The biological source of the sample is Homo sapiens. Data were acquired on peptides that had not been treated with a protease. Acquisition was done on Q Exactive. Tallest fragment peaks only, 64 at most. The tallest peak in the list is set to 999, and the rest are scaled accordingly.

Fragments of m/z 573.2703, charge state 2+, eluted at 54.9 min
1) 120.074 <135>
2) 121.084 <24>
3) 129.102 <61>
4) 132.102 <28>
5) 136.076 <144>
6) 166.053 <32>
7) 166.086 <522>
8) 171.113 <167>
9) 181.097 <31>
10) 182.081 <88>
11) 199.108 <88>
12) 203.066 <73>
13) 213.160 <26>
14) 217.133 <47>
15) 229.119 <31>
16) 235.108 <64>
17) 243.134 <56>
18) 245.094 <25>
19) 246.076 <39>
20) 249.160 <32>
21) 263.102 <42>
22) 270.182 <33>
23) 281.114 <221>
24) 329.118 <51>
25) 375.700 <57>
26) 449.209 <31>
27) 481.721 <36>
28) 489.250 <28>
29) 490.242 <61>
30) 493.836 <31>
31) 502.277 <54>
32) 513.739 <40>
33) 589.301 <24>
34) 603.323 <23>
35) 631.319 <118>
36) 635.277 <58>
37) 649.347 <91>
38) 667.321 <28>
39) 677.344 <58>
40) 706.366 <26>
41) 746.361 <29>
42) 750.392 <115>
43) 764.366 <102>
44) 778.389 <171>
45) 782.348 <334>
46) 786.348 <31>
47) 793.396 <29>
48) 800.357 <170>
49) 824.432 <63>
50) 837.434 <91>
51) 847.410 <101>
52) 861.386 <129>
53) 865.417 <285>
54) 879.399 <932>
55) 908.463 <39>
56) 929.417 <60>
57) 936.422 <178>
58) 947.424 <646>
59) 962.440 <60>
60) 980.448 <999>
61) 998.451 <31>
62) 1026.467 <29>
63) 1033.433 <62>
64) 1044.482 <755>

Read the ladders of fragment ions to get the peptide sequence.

At charge 2+, a precursor m/z of 573.2703 gives a neutral mass of 1144.526 Da.

Stepping through the y ions from the C-terminus, beginning from water plus a proton (19.018):
y1 166.086: +147.068 = F
y2 281.114: +115.028 = D
y? 800.357: +519.243 = a stretch of undetermined residues
y? 947.424: +147.067 = F
y? 1044.482: +97.058 = P
What remains between the final y ion and the whole peptide (MH+)? 101.05 = T

b ions: N-terminus first, starting mass one proton (1.007):
b2 199.108: +198.101 = maybe P + T; order not shown
b4 502.277: +303.169 = maybe F + R; order not shown
b5 631.319: +129.042 = E
b6 778.389: +147.070 = F
b7 865.417: +87.028 = S
b8 980.448: +115.031 = D
The last b ion falls 147.07 short of MH+ minus water, which corresponds to F

From b 502.277, y 800.357 and the neutral mass: 156.09 = R

The matching sequence is TPFREFSDF, which has a calculated mass of 1144.519 Da.

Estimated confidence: 0.99
Fragment ions:
166.086  y1
171.113  a2
181.097  b2-H2O
199.108  b2
203.066  int. SD
235.108  int. FS
263.102  y2-H2O
281.114  y2
481.721  b8-H2O 2+
502.277  b4
513.739  y8-H2O 2+
603.323  a5
631.319  b5
677.344  int. PFREF
750.392  a6
778.389  b6
782.348  y6-H2O
800.357  y6
847.410  b7-H2O
865.417  b7
929.417  y7-H2O
947.424  y7
962.440  b8-H2O
980.448  b8
1026.467  y8-H2O
1044.482  y8